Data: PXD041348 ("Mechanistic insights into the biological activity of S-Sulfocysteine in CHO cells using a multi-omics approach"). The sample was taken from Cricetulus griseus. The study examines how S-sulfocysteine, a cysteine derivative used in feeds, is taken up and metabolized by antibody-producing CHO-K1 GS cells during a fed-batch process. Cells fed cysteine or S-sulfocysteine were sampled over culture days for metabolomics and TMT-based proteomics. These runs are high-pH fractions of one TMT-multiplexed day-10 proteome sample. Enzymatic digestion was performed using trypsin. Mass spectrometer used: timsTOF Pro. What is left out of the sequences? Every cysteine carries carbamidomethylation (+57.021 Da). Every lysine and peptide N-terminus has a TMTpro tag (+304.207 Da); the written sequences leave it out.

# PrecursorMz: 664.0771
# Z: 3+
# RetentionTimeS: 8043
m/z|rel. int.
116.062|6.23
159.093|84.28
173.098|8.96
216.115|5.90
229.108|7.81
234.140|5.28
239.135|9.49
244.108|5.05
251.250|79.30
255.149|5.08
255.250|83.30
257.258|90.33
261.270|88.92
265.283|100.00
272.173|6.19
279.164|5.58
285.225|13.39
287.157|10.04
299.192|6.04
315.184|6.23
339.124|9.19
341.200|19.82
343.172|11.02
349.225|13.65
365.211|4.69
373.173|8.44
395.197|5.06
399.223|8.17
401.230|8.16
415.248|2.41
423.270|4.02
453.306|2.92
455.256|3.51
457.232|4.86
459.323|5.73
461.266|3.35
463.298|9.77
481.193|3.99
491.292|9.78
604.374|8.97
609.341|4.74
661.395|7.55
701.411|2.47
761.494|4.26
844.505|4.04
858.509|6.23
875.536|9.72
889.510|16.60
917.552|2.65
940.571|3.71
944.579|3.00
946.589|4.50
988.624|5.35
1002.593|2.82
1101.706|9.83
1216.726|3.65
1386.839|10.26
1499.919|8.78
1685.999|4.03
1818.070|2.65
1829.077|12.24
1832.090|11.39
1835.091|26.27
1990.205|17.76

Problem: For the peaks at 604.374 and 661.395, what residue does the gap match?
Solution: For a gap of 57.021, the match is glycine (G), with residue mass 57.021.

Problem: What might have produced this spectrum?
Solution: WIGLDLINGKPR
How sure: 0.99

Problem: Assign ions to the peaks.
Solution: 159.093 W immonium | 1990.205 precursor | 889.510 b5 | 1386.839 y10 | 1101.706 y7 | 491.292 b1 | 463.298 a1 | 875.536 y5 | 604.374 b2 | 1499.919 y11 | 399.223 internal-IGLD | 661.395 b3 | 858.509 y5-NH3 | 272.173 y2 | 988.624 y6 | 761.494 y4 | 1216.726 y8 | 1002.593 b6

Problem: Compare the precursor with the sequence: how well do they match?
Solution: The error is +3.7 ppm relative to the theoretical m/z of 664.0746.

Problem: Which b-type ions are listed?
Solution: b1, b2, b3, b5 and b6.

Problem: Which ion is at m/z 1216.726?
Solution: The annotation at m/z 1216.726 is y8, which stands for the last 8 residues (DLINGKPR), charge 1+.